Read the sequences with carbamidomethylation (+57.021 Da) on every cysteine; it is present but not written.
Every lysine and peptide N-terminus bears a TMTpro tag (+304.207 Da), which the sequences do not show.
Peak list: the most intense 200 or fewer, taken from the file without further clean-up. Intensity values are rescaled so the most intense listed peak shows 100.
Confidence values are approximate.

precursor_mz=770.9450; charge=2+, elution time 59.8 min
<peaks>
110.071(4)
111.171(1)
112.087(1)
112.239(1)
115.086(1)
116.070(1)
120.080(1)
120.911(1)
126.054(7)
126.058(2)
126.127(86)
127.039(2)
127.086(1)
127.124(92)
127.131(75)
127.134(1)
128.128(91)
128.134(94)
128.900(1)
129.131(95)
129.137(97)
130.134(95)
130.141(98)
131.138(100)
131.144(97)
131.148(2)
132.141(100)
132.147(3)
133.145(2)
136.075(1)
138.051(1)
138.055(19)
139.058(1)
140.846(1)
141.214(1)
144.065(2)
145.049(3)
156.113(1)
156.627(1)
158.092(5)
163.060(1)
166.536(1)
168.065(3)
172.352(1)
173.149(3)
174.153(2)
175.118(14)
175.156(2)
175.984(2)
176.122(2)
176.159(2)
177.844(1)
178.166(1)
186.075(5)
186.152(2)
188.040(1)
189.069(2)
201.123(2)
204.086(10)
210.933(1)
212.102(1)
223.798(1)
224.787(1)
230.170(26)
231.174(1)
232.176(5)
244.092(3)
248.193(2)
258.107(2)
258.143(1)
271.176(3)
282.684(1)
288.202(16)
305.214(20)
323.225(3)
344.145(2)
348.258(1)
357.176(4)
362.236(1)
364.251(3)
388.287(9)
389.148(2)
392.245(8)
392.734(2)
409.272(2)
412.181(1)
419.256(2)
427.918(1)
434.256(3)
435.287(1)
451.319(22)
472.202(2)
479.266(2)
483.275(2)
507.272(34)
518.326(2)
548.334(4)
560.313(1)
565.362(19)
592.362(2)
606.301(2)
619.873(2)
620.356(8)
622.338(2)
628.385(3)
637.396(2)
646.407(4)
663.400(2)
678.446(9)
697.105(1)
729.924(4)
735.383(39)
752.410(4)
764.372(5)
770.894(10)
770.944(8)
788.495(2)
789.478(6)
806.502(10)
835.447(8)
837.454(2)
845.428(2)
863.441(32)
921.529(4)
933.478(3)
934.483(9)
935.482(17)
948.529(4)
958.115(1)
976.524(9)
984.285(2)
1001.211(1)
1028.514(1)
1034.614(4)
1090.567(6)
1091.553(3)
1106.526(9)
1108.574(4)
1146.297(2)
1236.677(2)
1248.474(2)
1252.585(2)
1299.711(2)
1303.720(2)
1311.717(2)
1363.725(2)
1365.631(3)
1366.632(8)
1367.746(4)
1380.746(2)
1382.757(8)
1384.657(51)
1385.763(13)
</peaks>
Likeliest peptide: SDIDQINK, probability 0.99
Formula: C54[13C]14H115N13[15N]4O22
Monoisotopic mass: 1539.8754 Da
Precursor mass error: +0.1 ppm
Share of listed intensity explained: 77%
From protein: Cyclin-dependent kinase 11B (Cdk11b, P24788)
Protein positions: 631-638
Neutral mass: 1539.875 Da
Residues whose order the peaks leave open: none
Fragment matches:
mz,ion
126.127,reporter ion
127.124,reporter ion
127.131,reporter ion
127.134,reporter ion
128.128,reporter ion
128.134,reporter ion
129.131,reporter ion
129.137,reporter ion
130.134,reporter ion
130.141,reporter ion
131.138,reporter ion
131.144,reporter ion
131.148,reporter ion
132.141,reporter ion
132.147,reporter ion
133.145,reporter ion
305.214,cleaved tag
344.145,internal DID
357.176,internal IDQ
364.251,a1
392.245,b1
451.319,y1
472.202,internal DIDQ
507.272,b2
548.334,y2-NH3
565.362,y2
592.362,a3
620.356,b3
678.446,y3
735.383,b4
770.944,p²⁺
788.495,y4-H2O
789.478,y4-NH3
806.502,y4
835.447,a5
845.428,b5-H2O
863.441,b5
921.529,y5
948.529,a6
976.524,b6
1034.614,y6
1090.567,b7

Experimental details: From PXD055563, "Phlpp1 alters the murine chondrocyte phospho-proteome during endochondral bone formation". Sample origin: Mus musculus. The sample: material: chondrocytes; extract: total protein (unenriched); fraction: 10. Proteolytic enzyme: trypsin. The peptides were measured on Orbitrap Fusion Lumos.